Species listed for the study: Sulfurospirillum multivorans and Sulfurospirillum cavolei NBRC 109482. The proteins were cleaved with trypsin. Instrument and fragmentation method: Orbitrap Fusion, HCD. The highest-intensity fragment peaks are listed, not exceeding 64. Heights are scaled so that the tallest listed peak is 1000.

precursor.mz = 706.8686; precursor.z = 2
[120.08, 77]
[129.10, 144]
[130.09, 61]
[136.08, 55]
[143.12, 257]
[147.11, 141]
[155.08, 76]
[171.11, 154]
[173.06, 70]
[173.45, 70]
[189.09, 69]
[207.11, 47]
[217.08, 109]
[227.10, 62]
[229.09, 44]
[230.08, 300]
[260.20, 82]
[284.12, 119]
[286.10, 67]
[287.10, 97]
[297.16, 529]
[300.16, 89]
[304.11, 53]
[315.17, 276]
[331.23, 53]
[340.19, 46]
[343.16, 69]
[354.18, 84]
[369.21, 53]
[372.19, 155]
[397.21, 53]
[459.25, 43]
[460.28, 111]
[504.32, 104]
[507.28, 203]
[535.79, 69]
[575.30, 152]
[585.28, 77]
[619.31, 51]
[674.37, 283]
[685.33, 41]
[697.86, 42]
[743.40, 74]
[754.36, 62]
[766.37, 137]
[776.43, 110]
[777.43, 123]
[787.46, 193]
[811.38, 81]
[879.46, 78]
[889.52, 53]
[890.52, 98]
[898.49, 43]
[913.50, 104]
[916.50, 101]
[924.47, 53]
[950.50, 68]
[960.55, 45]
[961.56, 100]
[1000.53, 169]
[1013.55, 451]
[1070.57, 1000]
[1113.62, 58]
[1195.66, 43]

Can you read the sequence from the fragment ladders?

The uncharged mass of the precursor at m/z 706.8686 (2+) is 1411.723 Da.

Beginning at water plus a proton (19.018), read the y ions from the C-terminus:
y1 147.11: +128.09 = K
y2 260.20: +113.09 = L/I
y3 331.23: +71.03 = A
y4 460.28: +129.05 = E
y5 575.30: +115.02 = D
y6 674.37: +99.07 = V
y7 787.46: +113.09 = L/I
y8 916.50: +129.04 = E
y9 1013.55: +97.05 = P
y10 1070.57: +57.02 = G
Gap from the last y ion to MH+: 342.16 = a stretch that the mass alone does not identify

b series, read from the N-terminus, beginning at a proton (1.007):
b2 173.06: +172.05 = possibly D + G (order not shown)
b3 230.08: +57.02 = G
b4 343.16: +113.08 = L/I

What the steps support is <gap 172.05>GLGPELVDEALK; they leave the rest open. Leu and Ile weigh the same, so both are written L.

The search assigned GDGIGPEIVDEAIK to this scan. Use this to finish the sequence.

GD weighs 172.048, for the gap of 172.05.
The whole peptide comes to 1411.719 Da, against 1411.723 measured.

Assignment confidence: very strong, 99%
Peak labels: y1-H2O 129.10, y1-NH3 130.09, y1 147.11, int(GP) 155.08, b2 173.06, int(PE) 227.10, b3 230.08, y2 260.20, int(GPE) 284.12, a4 315.17, y3 331.23, int(PEI) 340.19, b4 343.16, int(IGPE) 397.21, y4 460.28, y9++ 507.28, y10++ 535.79, y5 575.30, y6 674.37, prec-H2O++ 697.86, y7 787.46, y8-H2O 898.49, y8 916.50, y9 1013.55, y10 1070.57
Probably mixed in: GLELSGLNGIHFR (2+), giving b2 171.11, b3 300.16, y3 459.25, y6 743.40, y8 913.50, y9 1000.53, y10 1113.62